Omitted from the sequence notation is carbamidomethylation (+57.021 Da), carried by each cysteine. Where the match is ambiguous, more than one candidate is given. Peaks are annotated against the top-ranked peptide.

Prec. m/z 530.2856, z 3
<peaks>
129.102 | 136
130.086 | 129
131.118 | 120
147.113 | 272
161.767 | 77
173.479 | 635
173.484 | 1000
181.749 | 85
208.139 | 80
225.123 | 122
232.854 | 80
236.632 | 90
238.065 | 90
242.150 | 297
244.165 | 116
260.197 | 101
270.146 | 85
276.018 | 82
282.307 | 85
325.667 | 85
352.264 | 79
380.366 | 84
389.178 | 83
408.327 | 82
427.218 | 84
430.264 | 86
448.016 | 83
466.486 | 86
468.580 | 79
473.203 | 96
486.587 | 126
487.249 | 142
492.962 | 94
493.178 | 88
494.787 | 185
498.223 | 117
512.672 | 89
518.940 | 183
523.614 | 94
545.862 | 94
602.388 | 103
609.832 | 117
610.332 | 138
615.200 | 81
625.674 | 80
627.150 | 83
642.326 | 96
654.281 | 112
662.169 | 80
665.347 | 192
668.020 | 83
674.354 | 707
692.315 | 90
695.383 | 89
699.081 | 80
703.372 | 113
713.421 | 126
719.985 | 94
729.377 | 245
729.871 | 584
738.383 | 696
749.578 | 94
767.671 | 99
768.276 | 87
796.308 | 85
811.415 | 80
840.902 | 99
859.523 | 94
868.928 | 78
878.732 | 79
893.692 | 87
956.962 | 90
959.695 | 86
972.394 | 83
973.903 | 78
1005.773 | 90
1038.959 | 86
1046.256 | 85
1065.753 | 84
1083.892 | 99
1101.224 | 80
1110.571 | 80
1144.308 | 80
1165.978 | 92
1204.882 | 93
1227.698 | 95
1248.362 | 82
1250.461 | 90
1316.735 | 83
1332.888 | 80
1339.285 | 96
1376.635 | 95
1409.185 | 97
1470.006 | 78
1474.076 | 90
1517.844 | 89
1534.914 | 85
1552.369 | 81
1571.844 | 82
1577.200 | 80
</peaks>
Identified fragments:
147.113,y1 +K
260.197,y2 +I
602.388,y5 +KDV
859.523,y7 +KE
430.264,y7(2+)
494.787,y8(2+) +E
609.832,y10(2+) +TE
674.354,y11(2+) +E
738.383,y12(2+) +Q
242.150,b2 +IQ
129.102,y1-H2O
130.086,y1-NH3
713.421,y6-H2O
665.347,y11-H2O(2+)
729.377,y12-H2O(2+)
729.871,y12-NH3(2+)
225.123,b2-NH3
610.332,y10(2+) M+1
Putative peptide: IQETEEKEKDVIK
Confidence: 99%
Alternative assignments: none in contention
PTMs: none
Molecular formula: C68H117N17O26
Theoretical neutral mass: 1587.8356 Da
Mass error: -0.4 ppm
Intensity explained: 33%
Bond coverage: 8 of 12
Precursor neutral mass: 1587.835 Da

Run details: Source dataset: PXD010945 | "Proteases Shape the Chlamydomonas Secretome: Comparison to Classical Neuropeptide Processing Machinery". The material is from Chlamydomonas reinhardtii. The sample: material: soluble secretome of mating gametes; extract: SDS-PAGE gel slice, tryptic digest. The proteins underwent trypsin digestion. Which instrument and fragmentation? Orbitrap Fusion and HCD.